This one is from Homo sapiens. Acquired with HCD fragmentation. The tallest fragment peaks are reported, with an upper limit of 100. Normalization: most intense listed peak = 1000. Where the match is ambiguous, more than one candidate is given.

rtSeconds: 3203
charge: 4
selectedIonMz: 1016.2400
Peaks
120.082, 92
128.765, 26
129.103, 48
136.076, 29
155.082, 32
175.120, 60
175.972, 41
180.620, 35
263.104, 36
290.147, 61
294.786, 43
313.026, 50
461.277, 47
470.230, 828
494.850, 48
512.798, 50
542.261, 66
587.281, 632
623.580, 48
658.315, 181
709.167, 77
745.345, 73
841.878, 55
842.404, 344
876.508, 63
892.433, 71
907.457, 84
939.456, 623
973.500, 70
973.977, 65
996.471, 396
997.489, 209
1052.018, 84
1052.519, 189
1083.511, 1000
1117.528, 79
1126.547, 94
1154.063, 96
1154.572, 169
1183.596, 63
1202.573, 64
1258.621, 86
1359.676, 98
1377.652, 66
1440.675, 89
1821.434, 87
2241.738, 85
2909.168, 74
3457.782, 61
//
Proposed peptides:
1. SAFDPLKNQDEINKNVMSAFGLTDDQVSGPPSAPAEDR as its M+1 isotope, likely, 80%
2. another sequence or form, unlikely, 20%
Measured neutral mass: 4060.931 Da (M+1 peak)
Labelled peaks:
mz,ion
1083.51,y11
470.23,y9(2+)
587.28,y5
939.46,y9
996.47,y10
842.40,y8
1052.52,b19(2+) 13C
658.32,y6
1154.57,b21(2+) 13C
1154.06,b21(2+)
120.08,imm. F
907.46,b16(2+)
1052.02,b19(2+)
745.35,y7
542.26,y11(2+)
290.15,y2
175.12,y1
263.10,internal FD
155.08,internal GP